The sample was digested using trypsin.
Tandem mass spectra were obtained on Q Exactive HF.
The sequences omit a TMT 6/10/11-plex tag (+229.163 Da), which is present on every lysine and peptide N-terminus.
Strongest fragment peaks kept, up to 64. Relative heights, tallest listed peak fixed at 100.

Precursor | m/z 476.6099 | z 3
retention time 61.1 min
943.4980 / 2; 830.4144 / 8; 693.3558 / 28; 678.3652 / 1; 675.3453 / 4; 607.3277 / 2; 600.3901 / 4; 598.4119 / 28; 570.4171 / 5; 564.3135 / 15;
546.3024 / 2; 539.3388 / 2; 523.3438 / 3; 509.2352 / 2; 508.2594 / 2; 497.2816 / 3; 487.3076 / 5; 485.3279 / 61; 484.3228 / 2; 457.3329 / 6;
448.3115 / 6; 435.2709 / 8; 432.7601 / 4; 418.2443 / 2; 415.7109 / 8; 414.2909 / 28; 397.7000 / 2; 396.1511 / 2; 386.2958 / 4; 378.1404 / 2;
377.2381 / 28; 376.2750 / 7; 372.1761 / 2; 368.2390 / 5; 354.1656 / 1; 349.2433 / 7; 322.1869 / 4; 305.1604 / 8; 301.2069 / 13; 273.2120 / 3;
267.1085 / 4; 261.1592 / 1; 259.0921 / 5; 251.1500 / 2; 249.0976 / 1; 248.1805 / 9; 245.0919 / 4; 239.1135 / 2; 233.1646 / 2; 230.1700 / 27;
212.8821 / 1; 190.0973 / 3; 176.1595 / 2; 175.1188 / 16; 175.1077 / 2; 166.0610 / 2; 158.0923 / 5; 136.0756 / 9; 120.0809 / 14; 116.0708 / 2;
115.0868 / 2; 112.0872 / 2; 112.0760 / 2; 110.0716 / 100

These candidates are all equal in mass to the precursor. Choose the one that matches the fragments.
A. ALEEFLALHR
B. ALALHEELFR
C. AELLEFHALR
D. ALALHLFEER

Answer: B

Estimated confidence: 0.99
What each peak is: 175.1188 = y1 | 322.1869 = y2 | 435.2709 = y3 | 564.3135 = y4 | 693.3558 = y5 | 830.4144 = y6 | 415.7109 = y6 2+ | 943.4980 = y7 | 301.2069 = b1 | 414.2909 = b2 | 485.3279 = b3 | 598.4119 = b4 | 368.2390 = b5 2+ | 432.7601 = b6 2+ | 497.2816 = b7 2+ | 158.0923 = y1-NH3 | 305.1604 = y2-NH3 | 418.2443 = y3-NH3 | 546.3024 = y4-H2O | 675.3453 = y5-H2O | 273.2120 = a1 | 386.2958 = a2 | 457.3329 = a3 | 570.4171 = a4 | 233.1646 = int LF-CO | 239.1135 = int HE-CO | 249.0976 = int HE-H2O | 251.1500 = int LH | 259.0921 = int EE | 261.1592 = int LF | 267.1085 = int HE | 354.1656 = int EEL-H2O | 372.1761 = int EEL | 378.1404 = int HEE-H2O | 396.1511 = int HEE | 509.2352 = int LHEE | 110.0716 = imm(H) | 112.0872 = imm(R-NH3) | 120.0809 = imm(F) | 230.1700 = cleaved tag